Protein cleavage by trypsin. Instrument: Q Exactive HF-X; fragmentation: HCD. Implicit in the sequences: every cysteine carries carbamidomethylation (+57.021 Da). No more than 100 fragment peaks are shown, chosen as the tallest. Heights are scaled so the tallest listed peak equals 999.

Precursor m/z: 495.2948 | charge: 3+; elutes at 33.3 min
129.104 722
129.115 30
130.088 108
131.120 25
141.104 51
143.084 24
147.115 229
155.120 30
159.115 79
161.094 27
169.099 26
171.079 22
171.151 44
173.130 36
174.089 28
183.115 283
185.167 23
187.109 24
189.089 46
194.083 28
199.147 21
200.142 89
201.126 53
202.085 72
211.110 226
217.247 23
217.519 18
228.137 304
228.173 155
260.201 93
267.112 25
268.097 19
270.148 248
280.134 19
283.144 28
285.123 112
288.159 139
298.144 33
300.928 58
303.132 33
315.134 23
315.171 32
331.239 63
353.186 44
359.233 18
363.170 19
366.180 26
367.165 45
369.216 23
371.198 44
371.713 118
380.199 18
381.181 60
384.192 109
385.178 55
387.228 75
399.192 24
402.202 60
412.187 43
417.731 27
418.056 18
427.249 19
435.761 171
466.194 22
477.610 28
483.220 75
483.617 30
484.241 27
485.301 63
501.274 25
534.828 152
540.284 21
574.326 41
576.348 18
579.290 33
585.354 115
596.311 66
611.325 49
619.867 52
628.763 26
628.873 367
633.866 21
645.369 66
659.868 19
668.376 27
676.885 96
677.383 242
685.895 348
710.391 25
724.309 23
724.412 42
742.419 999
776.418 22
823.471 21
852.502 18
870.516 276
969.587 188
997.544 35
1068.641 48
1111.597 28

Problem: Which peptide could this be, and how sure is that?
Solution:
  LNSTVVKPANEAIK - 99%

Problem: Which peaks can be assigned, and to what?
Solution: y1 at 147.115, y2 at 260.201, y3 at 331.239, y5 at 574.326, y6 at 645.369, y7 at 742.419, y7++ at 371.713, y8 at 870.516, y8++ at 435.761, y9 at 969.587, y9++ at 485.301, y10++ at 534.828, y11++ at 585.354, y12++ at 628.873, y13++ at 685.895, b2 at 228.137, b3 at 315.171, y1-H2O at 129.104, y1-NH3 at 130.088, y7-H2O at 724.412, y8-H2O at 852.502, y8-NH3++ at 427.249, y11-H2O++ at 576.348, y12-H2O++ at 619.867, y13-H2O++ at 676.885, y13-NH3++ at 677.383, b2-NH3 at 211.110, b3-NH3 at 298.144, b4-NH3 at 399.192, a2 at 200.142, internal PA-CO at 141.104, internal ST-CO at 161.094, internal PA at 169.099, internal ST-H2O at 171.079, internal VV-CO at 171.151, internal TV-CO at 173.130, internal NS-CO at 174.089, internal TV-H2O at 183.115, internal ST at 189.089, internal VV at 199.147, internal TV at 201.126, internal NS at 202.085, internal VK at 228.173, internal STV-H2O at 270.148, internal PAN at 283.144, internal NST-H2O at 285.123, internal STV at 288.159, internal NST at 303.132, internal ANE at 315.134, internal STVV at 387.228, internal NSTV at 402.202, internal PANE at 412.187, internal PANEAI at 596.311

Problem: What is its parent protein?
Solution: Large ribosomal subunit protein uL30 (rpmD, A0A2R7ZU34, Carnobacterium divergens), residues 31 to 44.